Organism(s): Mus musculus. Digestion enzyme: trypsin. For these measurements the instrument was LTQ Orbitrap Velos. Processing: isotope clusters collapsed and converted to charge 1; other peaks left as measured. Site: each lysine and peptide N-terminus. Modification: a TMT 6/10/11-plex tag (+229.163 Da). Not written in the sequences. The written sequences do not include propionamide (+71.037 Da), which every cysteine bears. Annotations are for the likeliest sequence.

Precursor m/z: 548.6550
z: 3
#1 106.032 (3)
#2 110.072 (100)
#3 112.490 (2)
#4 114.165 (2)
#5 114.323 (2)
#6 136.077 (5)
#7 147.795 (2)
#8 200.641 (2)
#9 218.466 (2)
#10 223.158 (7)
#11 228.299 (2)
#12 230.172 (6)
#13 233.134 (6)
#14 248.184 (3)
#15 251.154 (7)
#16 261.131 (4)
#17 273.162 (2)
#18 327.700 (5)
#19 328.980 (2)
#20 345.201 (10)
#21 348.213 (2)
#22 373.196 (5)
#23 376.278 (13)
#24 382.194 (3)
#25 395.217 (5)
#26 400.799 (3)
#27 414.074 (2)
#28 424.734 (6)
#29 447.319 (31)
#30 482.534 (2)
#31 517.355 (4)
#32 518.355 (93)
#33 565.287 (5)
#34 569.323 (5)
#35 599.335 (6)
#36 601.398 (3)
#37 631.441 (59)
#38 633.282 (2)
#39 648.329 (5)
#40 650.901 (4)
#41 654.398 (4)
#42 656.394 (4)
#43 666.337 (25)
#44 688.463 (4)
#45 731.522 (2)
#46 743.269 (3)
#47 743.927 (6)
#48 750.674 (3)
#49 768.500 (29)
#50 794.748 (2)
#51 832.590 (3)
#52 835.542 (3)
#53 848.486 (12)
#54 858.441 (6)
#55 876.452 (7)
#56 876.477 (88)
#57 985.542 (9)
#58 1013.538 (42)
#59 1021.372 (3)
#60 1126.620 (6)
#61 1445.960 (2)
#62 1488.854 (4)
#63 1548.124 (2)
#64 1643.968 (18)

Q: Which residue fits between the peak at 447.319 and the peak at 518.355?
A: That is a gap of 71.036, so it matches alanine (A) (residue mass 71.037).

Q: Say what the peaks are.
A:
110.072 → immonium H
136.077 → immonium Y
223.158 → internal LH-28
230.172 → intact tag
251.154 → internal LH
345.201 → b1
376.278 → y1
447.319 → y2
518.355 → y3
565.287 → b3
599.335 → b9^2
631.441 → y4
648.329 → b4-18
666.337 → b4
768.500 → y5
848.486 → a6
876.477 → b6
985.542 → a7
1013.538 → b7
1126.620 → b8
1643.968 → precursor

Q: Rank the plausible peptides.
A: {"N[Deamidated]GYTPLHIAAK": "near certain"}

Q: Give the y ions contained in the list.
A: y1, y2, y3, y4 and y5.